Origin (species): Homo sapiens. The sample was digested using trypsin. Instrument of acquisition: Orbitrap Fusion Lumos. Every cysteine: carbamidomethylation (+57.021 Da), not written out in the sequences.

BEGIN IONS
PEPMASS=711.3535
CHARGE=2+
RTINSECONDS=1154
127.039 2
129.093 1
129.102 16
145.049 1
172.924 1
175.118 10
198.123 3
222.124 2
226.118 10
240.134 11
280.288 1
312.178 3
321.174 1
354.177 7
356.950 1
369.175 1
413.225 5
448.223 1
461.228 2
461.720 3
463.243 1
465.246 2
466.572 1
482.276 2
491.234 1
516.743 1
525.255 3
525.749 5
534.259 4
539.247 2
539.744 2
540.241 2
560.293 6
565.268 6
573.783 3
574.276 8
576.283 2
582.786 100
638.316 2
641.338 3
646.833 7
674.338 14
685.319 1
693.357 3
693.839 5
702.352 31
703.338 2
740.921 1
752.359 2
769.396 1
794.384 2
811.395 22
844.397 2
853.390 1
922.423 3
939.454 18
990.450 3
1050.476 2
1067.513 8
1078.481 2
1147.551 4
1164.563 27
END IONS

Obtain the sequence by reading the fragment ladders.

Precursor neutral mass is 1420.692 Da (m/z 711.3535, charge state 2+).

y-ion series, C-terminus onward, starting at 19.018 (water plus a proton):
y1 175.118: +156.100 = R
y2 312.178: +137.060 = H
y3 413.225: +101.047 = T
y4 560.293: +147.068 = F
y5 674.338: +114.045 = N
y6 811.395: +137.057 = H
y7 939.454: +128.059 = Q
y8 1067.513: +128.059 = Q
y9 1164.563: +97.050 = P
Mass difference, last y ion to MH+: 257.14 = a gap that could be E + K, or R + T

Result: <257.14>PQQHNFTHR, incomplete where a mass is shown.

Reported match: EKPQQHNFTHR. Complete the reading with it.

Gap 257.14 -> EK (257.138)
Its calculated mass is 1420.696 Da, and the precursor gives 1420.692.

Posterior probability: 99%
Ions assigned:
  175.118 y1
  198.123 int PQ-CO
  226.118 int PQ
  240.134 b2-H2O
  312.178 y2
  354.177 int PQQ
  413.225 y3
  461.228 y7-H2O 2+
  461.720 y7-NH3 2+
  465.246 b4-H2O
  482.276 int KPQQ
  491.234 int PQQH
  525.255 y8-H2O 2+
  525.749 y8-NH3 2+
  534.259 y8 2+
  560.293 y4
  573.783 y9-H2O 2+
  574.276 y9-NH3 2+
  582.786 y9 2+
  638.316 y10-NH3 2+
  646.833 y10 2+
  674.338 y5
  702.352 precursor-H2O 2+
  811.395 y6
  922.423 y7-NH3
  939.454 y7
  1050.476 y8-NH3
  1067.513 y8
  1164.563 y9